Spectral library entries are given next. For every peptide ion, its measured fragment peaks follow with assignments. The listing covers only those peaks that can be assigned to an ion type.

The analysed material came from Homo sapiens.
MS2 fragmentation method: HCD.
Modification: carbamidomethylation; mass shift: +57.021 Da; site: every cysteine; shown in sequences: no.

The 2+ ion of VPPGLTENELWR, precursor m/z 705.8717
1214.619 (100) (y10)
656.338 (76) (y11++)
169.133 (58) (a2)
607.812 (42) (y10++)
947.457 (32) (y7)
175.119 (29) (y1)
1117.564 (27) (y9)
197.129 (26) (b2)
717.368 (16) (y5)
846.411 (12) (y6)
474.285 (10) (y3)
268.166 (10) (PGL internal)
1060.535 (9) (y8)
159.091 (7) (imm(W))
361.198 (6) (y2)
598.806 (5) (y10-H2O++)
252.134 (3) (PPG internal)
Reliability: 0.99